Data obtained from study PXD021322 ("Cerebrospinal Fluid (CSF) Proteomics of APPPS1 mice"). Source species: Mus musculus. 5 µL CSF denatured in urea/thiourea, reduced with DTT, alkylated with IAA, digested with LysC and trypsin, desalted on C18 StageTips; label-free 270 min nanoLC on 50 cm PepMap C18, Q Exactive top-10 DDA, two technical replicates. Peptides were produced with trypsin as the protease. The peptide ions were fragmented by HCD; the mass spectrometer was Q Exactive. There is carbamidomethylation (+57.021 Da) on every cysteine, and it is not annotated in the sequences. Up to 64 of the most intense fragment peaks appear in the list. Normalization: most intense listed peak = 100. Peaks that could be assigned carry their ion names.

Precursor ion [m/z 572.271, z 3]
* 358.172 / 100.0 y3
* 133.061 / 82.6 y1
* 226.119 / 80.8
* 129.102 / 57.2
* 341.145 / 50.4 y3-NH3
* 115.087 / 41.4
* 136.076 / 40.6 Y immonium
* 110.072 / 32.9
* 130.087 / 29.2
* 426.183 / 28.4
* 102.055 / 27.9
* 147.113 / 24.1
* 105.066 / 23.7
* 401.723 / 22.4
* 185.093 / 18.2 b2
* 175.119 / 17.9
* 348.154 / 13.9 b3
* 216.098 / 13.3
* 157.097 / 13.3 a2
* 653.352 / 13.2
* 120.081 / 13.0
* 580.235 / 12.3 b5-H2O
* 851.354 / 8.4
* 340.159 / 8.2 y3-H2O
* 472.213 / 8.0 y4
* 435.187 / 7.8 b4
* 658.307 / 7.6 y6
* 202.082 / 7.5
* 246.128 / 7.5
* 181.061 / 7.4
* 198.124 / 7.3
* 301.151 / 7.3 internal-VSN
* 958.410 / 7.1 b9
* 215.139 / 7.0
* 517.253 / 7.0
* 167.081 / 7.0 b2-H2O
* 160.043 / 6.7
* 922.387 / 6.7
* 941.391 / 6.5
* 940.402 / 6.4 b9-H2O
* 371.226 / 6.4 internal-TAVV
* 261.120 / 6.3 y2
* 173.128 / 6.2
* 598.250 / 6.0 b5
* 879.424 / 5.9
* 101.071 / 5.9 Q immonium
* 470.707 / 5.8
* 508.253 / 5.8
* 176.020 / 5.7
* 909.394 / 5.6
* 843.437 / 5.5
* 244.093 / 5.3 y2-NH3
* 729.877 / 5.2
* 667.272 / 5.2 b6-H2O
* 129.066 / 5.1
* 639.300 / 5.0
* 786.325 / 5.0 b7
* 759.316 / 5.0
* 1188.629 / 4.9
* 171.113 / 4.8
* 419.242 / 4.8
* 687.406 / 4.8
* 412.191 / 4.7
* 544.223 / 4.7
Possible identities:
1) SPYSYSTTAVVSNPQN | very high
Theoretical neutral mass: 1713.7846 Da | From protein: Transthyretin (Ttr, P07309) | Residues: 132-147 | Organism: Mus musculus | Measured neutral mass: 1713.791 Da | Peptide ends: one end was not made by the enzyme | Order not fixed by the main ion series: S1-P2, S6-T7, T8-A9, V11-S12